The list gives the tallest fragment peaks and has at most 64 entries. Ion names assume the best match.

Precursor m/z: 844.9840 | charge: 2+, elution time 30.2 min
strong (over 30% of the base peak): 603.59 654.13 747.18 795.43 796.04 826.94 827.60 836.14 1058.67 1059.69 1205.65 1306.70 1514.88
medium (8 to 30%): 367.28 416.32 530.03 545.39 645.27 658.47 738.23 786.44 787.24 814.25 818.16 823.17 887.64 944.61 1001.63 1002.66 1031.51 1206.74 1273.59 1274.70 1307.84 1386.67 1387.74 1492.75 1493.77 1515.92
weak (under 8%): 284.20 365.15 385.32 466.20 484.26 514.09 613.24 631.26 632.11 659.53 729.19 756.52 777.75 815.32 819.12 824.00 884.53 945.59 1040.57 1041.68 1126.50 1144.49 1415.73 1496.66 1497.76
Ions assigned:
365.15	b3-H2O
416.32	y3
466.20	b4-H2O
484.26	b4
530.03	y10^2
545.39	y4
603.59	y11^2
613.24	b5-H2O
631.26	b5
654.13	y12^2
658.47	y5
659.53	y5 M+1
747.18	y13^2
786.44	y6
795.43	y14^2
836.14	parent-H2O^2
887.64	y7
944.61	y8
945.59	y8 M+1
1001.63	y9
1002.66	y9 M+1
1031.51	b10
1040.57	y10-H2O
1058.67	y10
1059.69	y10 M+1
1126.50	b11-H2O
1144.49	b11
1205.65	y11
1206.74	y11 M+1
1273.59	b12
1274.70	b12 M+1
1306.70	y12
1307.84	y12 M+1
1386.67	b13
1387.74	b13 M+1
1492.75	y13
1493.77	y13 M+1
1496.66	b14-H2O
1497.76	b14-NH3
1514.88	b14
1515.92	b14 M+1
Peptide call: VPWTFGGGTKLEIKR (confidence 0.99)
Formula: C79H125N21O20
Mass error: +7.4 ppm
Intensity explained: 74%
Bond coverage: 14 of 14
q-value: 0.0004
Order taken from the database: none

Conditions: Proteins were subjected to digestion with trypsin. Spectrometer: LTQ Orbitrap. The fragment scans are low resolution (about ±0.5 m/z).